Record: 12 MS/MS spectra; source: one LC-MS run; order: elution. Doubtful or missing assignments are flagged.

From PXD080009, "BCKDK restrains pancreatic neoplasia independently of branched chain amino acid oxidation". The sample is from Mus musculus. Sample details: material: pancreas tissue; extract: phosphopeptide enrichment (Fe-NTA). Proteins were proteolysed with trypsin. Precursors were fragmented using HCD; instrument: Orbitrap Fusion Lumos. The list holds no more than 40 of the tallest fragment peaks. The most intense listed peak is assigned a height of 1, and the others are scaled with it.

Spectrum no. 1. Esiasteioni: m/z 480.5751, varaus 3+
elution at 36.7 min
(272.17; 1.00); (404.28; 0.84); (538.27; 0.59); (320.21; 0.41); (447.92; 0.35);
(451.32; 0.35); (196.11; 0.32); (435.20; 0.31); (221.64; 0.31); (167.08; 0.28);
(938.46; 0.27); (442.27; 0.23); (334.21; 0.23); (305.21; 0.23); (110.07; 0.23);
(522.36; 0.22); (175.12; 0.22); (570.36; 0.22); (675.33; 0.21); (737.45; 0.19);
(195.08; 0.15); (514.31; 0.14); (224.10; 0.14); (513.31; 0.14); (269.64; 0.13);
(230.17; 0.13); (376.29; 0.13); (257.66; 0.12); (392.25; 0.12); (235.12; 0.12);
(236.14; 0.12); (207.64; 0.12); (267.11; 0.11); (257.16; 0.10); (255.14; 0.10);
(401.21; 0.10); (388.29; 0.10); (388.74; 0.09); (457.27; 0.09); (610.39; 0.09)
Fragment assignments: 272.17 y2; 404.28 b1; 538.27 y4; 447.92 p-H3PO4^3+; 938.46 y8-H3PO4; 305.21 cleaved tag; 110.07 H immonium; 175.12 y1; 570.36 b3-H3PO4; 675.33 y5; 269.64 y4^2+; 376.29 a1; 235.12 int. PH; 267.11 int. HE; 255.14 y2-NH3; 401.21 y3
Candidates:
1. [TMTpro]-VPS[Phospho]PHHEPR (confidence 0.99)
Elemental formula: C54[13C]7H96N17[15N]2O19P | Calculated mass: 1438.7043 Da | Backbone bonds with an ion: 6 of 8 | Source protein: Inactive rhomboid protein 1 (Rhbdf1, Q6PIX5)

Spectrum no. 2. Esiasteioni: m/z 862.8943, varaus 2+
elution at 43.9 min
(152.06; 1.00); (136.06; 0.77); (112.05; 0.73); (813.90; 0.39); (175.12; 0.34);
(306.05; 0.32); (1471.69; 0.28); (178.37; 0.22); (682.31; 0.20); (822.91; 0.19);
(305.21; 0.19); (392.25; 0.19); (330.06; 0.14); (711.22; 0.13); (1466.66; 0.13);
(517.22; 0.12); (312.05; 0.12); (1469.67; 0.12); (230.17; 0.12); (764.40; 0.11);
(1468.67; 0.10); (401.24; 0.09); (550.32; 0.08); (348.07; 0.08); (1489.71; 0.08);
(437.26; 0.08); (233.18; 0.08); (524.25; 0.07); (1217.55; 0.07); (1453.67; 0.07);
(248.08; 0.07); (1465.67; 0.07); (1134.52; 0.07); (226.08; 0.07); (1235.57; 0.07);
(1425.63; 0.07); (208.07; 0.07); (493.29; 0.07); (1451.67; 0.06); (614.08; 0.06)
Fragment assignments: 813.90 p-H3PO4^2+; 175.12 y1; 682.31 y6; 305.21 cleaved tag; 392.25 b1; 550.32 b3; 524.25 y4; 1134.52 y12-H3PO4; 1235.57 y13-H3PO4; 493.29 b2
Candidates:
1. [TMTpro]-STGPGT[Phospho]GTGTAYDR (confidence 0.45)
2. [TMTpro]-STGPGTGT[Phospho]GTAYDR (confidence 0.40)
Source protein: Claudin-3 (Cldn3, Q9Z0G9)

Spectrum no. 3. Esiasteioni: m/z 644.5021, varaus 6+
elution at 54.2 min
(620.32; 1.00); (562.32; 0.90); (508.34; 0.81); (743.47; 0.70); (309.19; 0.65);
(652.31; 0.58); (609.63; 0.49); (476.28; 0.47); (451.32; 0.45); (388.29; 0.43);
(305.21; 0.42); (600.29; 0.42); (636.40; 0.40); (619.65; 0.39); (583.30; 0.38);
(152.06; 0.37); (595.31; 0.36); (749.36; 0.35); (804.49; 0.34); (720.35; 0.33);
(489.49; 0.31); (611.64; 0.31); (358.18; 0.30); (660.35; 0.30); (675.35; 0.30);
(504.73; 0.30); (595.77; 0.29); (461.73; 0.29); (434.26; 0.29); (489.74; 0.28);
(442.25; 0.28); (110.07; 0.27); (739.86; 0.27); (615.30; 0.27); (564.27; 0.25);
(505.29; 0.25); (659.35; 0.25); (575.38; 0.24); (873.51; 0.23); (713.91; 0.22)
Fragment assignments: 508.34 y2; 743.47 int. PAAAK[TMTpro]; 309.19 b3-H3PO4^2+; 652.31 b15^3+; 609.63 b14^3+; 451.32 y1; 305.21 cleaved tag; 636.40 y3; 583.30 y8^2+; 804.49 y5; 358.18 b3^2+; 110.07 H immonium; 739.86 b10^2+; 575.38 int. AAK[TMTpro]; 873.51 y6-H3PO4
Candidates:
1. [TMTpro]-RSS[Phospho]PSNRPPDGPGHQPAAAK[TMTpro]PPS[Phospho]PAQGK[TMTpro] (confidence 0.75)
2. [TMTpro]-RS[Phospho]SPSNRPPDGPGHQPAAAK[TMTpro]PPS[Phospho]PAQGK[TMTpro] (confidence 0.10)

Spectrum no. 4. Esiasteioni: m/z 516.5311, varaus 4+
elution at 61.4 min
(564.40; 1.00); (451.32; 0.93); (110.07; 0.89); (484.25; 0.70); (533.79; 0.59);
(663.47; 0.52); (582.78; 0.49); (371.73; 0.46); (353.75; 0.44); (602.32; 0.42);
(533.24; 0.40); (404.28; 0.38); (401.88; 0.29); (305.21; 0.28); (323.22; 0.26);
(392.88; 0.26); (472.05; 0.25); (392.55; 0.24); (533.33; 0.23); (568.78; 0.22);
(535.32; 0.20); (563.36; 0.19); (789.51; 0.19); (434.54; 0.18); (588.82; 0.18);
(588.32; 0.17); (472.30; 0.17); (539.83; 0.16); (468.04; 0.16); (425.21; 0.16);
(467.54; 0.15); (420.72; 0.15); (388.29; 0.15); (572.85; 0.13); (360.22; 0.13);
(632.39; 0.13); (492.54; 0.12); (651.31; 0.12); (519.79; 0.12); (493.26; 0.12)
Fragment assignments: 564.40 y2; 451.32 y1; 371.73 b4-H3PO4^2+; 305.21 cleaved tag; 563.36 y7-H3PO4^2+; 789.51 y4; 588.82 b7-H3PO4^2+; 420.72 b4^2+
Candidates:
1. [TMTpro]-TPRT[Phospho]PRT[Phospho]PQLK[TMTpro] (confidence 0.75)
2. [TMTpro]-T[Phospho]PRTPRT[Phospho]PQLK[TMTpro] (confidence 0.10)
Source protein: La-related protein 1 (Larp1, Q6ZQ58)

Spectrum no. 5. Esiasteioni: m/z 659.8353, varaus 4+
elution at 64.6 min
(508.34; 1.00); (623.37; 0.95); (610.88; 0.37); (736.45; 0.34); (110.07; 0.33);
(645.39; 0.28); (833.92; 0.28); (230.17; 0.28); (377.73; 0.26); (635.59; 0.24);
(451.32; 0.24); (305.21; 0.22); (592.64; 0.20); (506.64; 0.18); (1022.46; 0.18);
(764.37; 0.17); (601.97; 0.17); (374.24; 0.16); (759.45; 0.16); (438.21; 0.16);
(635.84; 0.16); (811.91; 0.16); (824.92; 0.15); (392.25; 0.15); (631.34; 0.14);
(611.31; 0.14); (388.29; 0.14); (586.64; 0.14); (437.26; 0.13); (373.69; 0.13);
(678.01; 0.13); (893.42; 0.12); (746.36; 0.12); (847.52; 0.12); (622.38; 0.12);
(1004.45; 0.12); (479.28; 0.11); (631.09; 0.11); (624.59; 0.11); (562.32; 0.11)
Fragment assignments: 508.34 y2; 110.07 H immonium; 645.39 int. PK[TMTpro]D; 833.92 b10-H3PO4^2+; 451.32 y1; 305.21 cleaved tag; 1022.46 b7-H3PO4; 764.37 b5-H3PO4; 392.25 b1; 893.42 b6-H3PO4; 622.38 y3; 479.28 b2; 562.32 b3-H3PO4
Candidates:
1. [TMTpro]-SST[Phospho]SDEEPK[TMTpro]DHLNGK[TMTpro] (confidence 0.50)
2. [TMTpro]-SSTS[Phospho]DEEPK[TMTpro]DHLNGK[TMTpro] (confidence 0.35)
Source protein: Cingulin (Cgn, P59242)

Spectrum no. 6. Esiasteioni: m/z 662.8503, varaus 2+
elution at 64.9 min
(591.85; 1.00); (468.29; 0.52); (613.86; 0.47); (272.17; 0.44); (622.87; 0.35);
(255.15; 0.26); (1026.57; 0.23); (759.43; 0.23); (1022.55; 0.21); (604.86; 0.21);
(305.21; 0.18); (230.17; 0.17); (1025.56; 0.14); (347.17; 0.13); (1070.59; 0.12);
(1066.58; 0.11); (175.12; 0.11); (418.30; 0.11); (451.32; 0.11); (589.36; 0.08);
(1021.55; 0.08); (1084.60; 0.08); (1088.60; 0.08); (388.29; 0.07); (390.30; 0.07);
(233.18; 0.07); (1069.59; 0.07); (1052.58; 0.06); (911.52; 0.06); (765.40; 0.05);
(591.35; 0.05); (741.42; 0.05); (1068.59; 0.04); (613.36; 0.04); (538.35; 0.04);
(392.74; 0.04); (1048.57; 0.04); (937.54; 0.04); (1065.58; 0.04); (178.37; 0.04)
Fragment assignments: 468.29 y4; 613.86 p-H3PO4^2+; 272.17 y2; 255.15 y2-NH3; 759.43 b5-H3PO4; 305.21 cleaved tag; 175.12 y1; 418.30 b1; 589.36 b3; 390.30 a1
Candidates:
1. [TMTpro]-LGNTS[Phospho]PVPR (confidence 0.95)
Elemental formula: C48[13C]7H95N14[15N]2O19P | Calculated mass: 1323.6873 Da | Backbone bonds with an ion: 5 of 8 | Source protein: Centrosomal protein of 170 kDa protein B (Cep170b, Q80U49)

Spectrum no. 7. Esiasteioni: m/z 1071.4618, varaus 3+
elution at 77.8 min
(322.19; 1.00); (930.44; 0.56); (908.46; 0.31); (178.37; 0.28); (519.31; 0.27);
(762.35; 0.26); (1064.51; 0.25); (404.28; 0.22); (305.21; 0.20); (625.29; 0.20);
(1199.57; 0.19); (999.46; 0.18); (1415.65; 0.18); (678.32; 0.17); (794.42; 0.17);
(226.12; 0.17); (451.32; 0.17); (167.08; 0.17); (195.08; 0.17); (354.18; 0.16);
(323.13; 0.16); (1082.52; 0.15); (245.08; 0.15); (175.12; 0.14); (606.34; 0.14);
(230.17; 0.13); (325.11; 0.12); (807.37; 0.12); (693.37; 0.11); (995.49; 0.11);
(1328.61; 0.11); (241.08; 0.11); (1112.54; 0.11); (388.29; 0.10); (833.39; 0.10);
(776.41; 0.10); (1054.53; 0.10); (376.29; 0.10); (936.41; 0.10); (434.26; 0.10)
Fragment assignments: 322.19 y2; 930.44 y8; 908.46 b6; 519.31 b2; 762.35 y6; 1064.51 b8-H2O; 404.28 b1; 305.21 cleaved tag; 625.29 y5; 1199.57 y11-H3PO4; 999.46 y9-H3PO4; 1415.65 y13-H3PO4; 794.42 b5; 226.12 int. PQ; 354.18 int. PQQ; 1082.52 b8; 175.12 y1; 606.34 b3; 693.37 b4; 995.49 b7; 1328.61 y12-H3PO4; 1112.54 y10-H3PO4; 833.39 y7; 776.41 b5-H2O; 1054.53 a8; 376.29 a1
Candidates:
1. [TMTpro]-VDSSTNSSPS[Phospho]PQQSESLS[Phospho]PAHTSDFR (confidence 0.85)
2. [TMTpro]-VDSSTNSS[Phospho]PSPQQSESLS[Phospho]PAHTSDFR (confidence 0.10)
Elemental formula: C120[13C]7H201N35[15N]2O56P2 | Calculated mass: 3211.3669 Da | Backbone bonds with an ion: 14 of 25 | Source protein: B-cell CLL/lymphoma 7 protein family member B (Bcl7b, Q921K9)

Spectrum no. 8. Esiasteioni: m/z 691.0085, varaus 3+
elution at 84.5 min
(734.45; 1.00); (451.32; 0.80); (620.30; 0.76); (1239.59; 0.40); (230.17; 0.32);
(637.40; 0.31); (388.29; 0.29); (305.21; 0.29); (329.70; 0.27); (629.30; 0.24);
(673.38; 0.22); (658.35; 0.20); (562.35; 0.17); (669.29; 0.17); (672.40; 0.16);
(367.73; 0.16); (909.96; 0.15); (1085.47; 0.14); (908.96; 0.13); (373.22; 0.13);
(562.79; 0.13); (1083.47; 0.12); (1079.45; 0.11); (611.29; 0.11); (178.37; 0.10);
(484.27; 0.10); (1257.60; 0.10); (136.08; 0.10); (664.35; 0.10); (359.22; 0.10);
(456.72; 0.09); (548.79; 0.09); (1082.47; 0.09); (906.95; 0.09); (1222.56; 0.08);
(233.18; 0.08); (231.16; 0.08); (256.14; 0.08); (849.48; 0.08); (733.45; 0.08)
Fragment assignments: 734.45 y3; 451.32 y1; 620.30 b8-H3PO4^2+; 1239.59 b8-H3PO4; 637.40 y2; 305.21 cleaved tag; 329.70 b3-H3PO4^2+; 658.35 p-H3PO4^3+; 669.29 b8^2+; 367.73 y3^2+; 373.22 b4-H3PO4^2+; 562.79 b7-H3PO4^2+; 136.08 Y immonium; 359.22 y3-NH3^2+; 456.72 b5-H2O^2+; 231.16 b1^2+; 849.48 y4
Candidates:
1. [TMTpro]-RQS[Phospho]SSYEDPWK[TMTpro] (confidence 0.90)
2. [TMTpro]-RQSS[Phospho]SYEDPWK[TMTpro] (confidence 0.05)
Elemental formula: C76[13C]14H138N19[15N]4O30P | Calculated mass: 2070.0069 Da | Backbone bonds with an ion: 5 of 10 | Source protein: RalBP1-associated Eps domain-containing protein 1 (Reps1, O54916)

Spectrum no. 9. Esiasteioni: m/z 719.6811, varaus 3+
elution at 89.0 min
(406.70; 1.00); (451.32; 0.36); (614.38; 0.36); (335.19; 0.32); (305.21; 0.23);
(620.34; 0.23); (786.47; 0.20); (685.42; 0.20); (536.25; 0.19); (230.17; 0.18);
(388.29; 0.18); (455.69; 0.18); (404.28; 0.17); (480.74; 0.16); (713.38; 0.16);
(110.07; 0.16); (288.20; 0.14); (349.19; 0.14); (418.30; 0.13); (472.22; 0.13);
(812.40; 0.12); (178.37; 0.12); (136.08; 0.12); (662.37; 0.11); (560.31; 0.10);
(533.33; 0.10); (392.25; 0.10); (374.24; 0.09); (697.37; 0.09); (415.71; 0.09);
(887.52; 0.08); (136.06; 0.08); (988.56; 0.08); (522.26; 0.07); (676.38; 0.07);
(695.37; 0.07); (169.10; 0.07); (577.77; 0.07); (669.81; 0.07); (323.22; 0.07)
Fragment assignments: 406.70 b4-H3PO4^2+; 451.32 y1; 614.38 y2; 305.21 cleaved tag; 786.47 y4; 685.42 y3; 536.25 b6-H3PO4^2+; 455.69 b4^2+; 110.07 H immonium; 349.19 b3-H3PO4^2+; 472.22 b5-H3PO4^2+; 812.40 b4-H3PO4; 136.08 Y immonium; 560.31 b2-H3PO4; 697.37 b3-H3PO4; 887.52 y5; 988.56 y6
Candidates:
1. [TMTpro]-S[Phospho]WHDMQTTTAYK[TMTpro] (confidence 0.99)
Elemental formula: C80[13C]14H144N19[15N]4O30PS | Calculated mass: 2156.0259 Da | Backbone bonds with an ion: 7 of 11 | Source protein: Tumor protein D53 (Tpd52l1, O54818)

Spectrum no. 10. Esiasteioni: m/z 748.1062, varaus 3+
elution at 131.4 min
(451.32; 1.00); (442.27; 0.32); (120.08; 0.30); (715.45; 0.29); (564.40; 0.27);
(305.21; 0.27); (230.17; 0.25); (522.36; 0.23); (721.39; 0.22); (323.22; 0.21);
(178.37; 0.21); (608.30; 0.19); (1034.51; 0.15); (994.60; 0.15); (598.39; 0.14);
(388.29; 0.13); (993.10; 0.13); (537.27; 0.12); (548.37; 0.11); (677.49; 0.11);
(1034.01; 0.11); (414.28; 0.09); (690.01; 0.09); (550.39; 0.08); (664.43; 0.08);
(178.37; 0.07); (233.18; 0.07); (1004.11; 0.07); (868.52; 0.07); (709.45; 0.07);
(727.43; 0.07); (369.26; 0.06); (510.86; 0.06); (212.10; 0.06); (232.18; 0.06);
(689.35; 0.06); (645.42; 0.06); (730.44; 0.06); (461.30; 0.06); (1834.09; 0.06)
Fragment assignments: 451.32 y1; 120.08 F immonium; 715.45 p-H3PO4^3+; 305.21 cleaved tag; 598.39 y2; 709.45 b8-H3PO4^2+; 727.43 y3; 369.26 b1^2+; 510.86 b4^2+; 645.42 b7-H3PO4^2+
Candidates:
1. [TMTpro]-K[TMTpro]LGISS[Phospho]LQEFK[TMTpro] (confidence 0.50)
2. [TMTpro]-K[TMTpro]LGIS[Phospho]SLQEFK[TMTpro] (confidence 0.45)
Source protein: Tumor protein D52 (Tpd52, Q62393)

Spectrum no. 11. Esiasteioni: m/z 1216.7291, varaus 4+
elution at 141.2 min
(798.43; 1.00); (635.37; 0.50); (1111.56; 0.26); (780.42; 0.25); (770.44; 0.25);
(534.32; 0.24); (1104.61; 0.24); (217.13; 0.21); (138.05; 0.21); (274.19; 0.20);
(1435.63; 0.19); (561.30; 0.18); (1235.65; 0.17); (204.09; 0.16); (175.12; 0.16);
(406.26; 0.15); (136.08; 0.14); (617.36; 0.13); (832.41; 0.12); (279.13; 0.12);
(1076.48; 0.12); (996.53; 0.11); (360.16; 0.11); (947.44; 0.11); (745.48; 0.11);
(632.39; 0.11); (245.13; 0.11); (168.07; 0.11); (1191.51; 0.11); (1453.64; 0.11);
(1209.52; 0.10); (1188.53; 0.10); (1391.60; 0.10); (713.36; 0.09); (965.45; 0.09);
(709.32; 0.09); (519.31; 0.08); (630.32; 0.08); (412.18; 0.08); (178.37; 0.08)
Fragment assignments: 798.43 b4; 635.37 b3; 1111.56 b7; 780.42 b4-H2O; 770.44 a4; 534.32 b2; 217.13 int. PF-CO; 274.19 y2; 1435.63 y13-H3PO4; 561.30 y5; 175.12 y1; 406.26 b1; 136.08 Y immonium; 617.36 b3-H2O; 832.41 y8-H3PO4; 1076.48 y10-H3PO4; 996.53 b6; 360.16 int. PFD; 947.44 y9-H3PO4; 245.13 int. PF; 1191.51 y11-H3PO4; 630.32 y6-H3PO4
Candidates:
1. [TMTpro]-TQTYPTDWS[Phospho]DDESNNPFSSTDANGDSNPFDEDTTS[Phospho]GTEVR (confidence 0.20)
2. [TMTpro]-TQTYPTDWSDDES[Phospho]NNPFSSTDANGDSNPFDEDTTS[Phospho]GTEVR (confidence 0.15)
3. [TMTpro]-TQTYPTDWSDDESNNPFS[Phospho]STDANGDSNPFDEDTTS[Phospho]GTEVR (confidence 0.15)
4. [TMTpro]-TQTYPTDWSDDESNNPFSS[Phospho]TDANGDSNPFDEDTTS[Phospho]GTEVR (confidence 0.15)

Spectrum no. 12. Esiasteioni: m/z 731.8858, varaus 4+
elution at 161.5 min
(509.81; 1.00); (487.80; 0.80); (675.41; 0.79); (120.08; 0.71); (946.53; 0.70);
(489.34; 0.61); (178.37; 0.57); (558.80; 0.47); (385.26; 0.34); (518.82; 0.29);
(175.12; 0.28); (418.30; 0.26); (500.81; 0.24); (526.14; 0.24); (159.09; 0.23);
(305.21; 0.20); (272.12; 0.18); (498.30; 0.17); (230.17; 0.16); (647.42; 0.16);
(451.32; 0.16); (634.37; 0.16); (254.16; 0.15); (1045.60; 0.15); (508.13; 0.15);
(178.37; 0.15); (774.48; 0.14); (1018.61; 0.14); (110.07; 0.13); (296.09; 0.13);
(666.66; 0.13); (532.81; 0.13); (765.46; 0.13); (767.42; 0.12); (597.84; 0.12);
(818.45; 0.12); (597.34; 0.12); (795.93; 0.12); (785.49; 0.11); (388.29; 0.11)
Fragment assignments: 509.81 y9-H3PO4^2+; 675.41 b3; 120.08 F immonium; 946.53 b6; 489.34 b2; 558.80 y9^2+; 385.26 y3; 175.12 y1; 418.30 b1; 159.09 W immonium; 305.21 cleaved tag; 272.12 int. VGD; 647.42 a3; 254.16 int. PR; 1045.60 b7; 774.48 b4; 1018.61 y9-H3PO4; 765.46 y7-H3PO4; 767.42 y14-H3PO4^2+
Candidates:
1. [TMTpro]-LAWVGDVFTTTPTDPRPLTS[Phospho]PLR (confidence 0.85)
2. [TMTpro]-LAWVGDVFTTTPTDPRPLT[Phospho]SPLR (confidence 0.10)
Elemental formula: C124[13C]7H208N31[15N]2O40P | Calculated mass: 2923.5170 Da | Backbone bonds with an ion: 9 of 22 | Source protein: Protein PRRC2A (Prrc2a, Q7TSC1)